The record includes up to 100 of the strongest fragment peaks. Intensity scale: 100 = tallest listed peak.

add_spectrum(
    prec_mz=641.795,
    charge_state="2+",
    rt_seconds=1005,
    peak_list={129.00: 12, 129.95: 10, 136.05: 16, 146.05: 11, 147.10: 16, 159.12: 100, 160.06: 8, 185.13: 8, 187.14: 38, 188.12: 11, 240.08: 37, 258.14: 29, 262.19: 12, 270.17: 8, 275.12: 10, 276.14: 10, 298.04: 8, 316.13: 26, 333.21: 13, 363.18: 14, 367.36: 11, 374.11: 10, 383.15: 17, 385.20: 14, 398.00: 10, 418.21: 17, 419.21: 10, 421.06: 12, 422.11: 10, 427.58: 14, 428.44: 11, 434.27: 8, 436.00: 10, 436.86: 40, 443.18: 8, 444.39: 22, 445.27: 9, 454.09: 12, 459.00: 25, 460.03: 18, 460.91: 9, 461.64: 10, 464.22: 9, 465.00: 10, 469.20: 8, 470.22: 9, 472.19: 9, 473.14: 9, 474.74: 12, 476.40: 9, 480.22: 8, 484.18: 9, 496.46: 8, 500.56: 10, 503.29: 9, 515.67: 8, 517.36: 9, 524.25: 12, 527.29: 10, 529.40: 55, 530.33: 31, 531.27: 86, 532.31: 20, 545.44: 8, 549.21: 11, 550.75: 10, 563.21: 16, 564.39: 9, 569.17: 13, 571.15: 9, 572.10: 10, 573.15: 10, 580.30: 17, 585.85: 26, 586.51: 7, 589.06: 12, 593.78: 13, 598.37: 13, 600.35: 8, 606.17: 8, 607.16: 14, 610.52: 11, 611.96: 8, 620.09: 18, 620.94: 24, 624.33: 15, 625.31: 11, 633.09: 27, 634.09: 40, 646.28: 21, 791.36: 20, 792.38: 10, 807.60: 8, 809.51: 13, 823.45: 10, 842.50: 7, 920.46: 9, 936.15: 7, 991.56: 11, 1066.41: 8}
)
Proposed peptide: QM[Oxidation]SDEIVTESK
Estimated confidence: 0.90
Monoisotopic mass: 1281.5758 Da; Bonds covered: 4 of 10; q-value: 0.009; Protein: Transcriptional regulator, XRE family (Ccel_2256, B8I4U2); Precursor neutral mass: 1281.575 Da
Peaks accounted for: 147.10 y_1+, 258.14 b_2-H2O+, 363.18 b_3+ or y_3+, 464.22 y_4+, 563.21 y_5+, 607.16 b_5+, 920.46 y_8+ or b_8+

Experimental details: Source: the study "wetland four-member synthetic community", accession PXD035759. Cell pellets lysed in SDS/DTT buffer at 60 °C, TCA/acetone precipitation, filter-aided sample preparation with Trypsin/LysC digestion; 2D-LC-MS/MS, label-free, on an Orbitrap instrument. The protein sample was treated with trypsin for digestion. The peptide ions were fragmented by HCD; the mass spectrometer was LTQ Orbitrap Elite. Expect fragment mass errors of up to 0.5 m/z.